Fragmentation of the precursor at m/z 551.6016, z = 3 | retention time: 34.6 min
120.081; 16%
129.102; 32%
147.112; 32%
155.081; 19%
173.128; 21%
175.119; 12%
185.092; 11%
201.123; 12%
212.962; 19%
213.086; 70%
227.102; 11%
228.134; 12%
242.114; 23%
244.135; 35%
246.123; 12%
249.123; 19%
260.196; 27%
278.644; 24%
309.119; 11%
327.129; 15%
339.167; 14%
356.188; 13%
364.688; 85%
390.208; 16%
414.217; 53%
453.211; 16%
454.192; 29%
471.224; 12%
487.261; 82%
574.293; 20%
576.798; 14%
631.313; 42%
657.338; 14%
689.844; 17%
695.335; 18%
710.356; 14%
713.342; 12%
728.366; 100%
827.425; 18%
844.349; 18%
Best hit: QVQDLEPDPGSPGSAR (prob. 0.99)
PTMs: none | Molecular formula: C68H109N21O27 | Calculated mass: 1651.7802 Da | Matched intensity: 66% | Cleavages seen: 10 of 15 | Source protein: ADP-ribosylhydrolase ARH3 (ADPRS, Q3SYV9) | Location: 55-70 | Organism: Bos taurus | Stretches of unproven order: Q1-V2, L5-E6, P7-D8, G13-A15
Ions assigned:
120.081; 16% (n/a)
129.102; 32% (n/a)
147.112; 32% (n/a)
155.081; 19% (int(PG))
173.128; 21% (n/a)
175.119; 12% (y1)
185.092; 11% (int(SP))
201.123; 12% (n/a)
212.962; 19% (n/a)
213.086; 70% (int(PD))
227.102; 11% (int(EP))
228.134; 12% (b2)
242.114; 23% (int(PGS))
244.135; 35% (y5(2+))
246.123; 12% (n/a)
249.123; 19% (n/a)
260.196; 27% (n/a)
278.644; 24% (y6-H2O(2+))
309.119; 11% (n/a)
327.129; 15% (n/a)
339.167; 14% (b3-NH3)
356.188; 13% (b3)
364.688; 85% (y8(2+))
390.208; 16% (y4)
414.217; 53% (n/a)
453.211; 16% (b4-H2O)
454.192; 29% (b4-NH3)
471.224; 12% (b4)
487.261; 82% (y5)
574.293; 20% (y6)
576.798; 14% (n/a)
631.313; 42% (y7)
657.338; 14% (n/a)
689.844; 17% (n/a)
695.335; 18% (b6-H2O)
710.356; 14% (y8-H2O)
713.342; 12% (b6)
728.366; 100% (y8)
827.425; 18% (n/a)
844.349; 18% (n/a)

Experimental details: Species sampled: Bos taurus. Recorded for this sample: strain: German Holstein; material: kidney cortex and medulla; medium: total mixed ration, 15% crude protein. The protease here was trypsin. Source instrument: Q Exactive HF.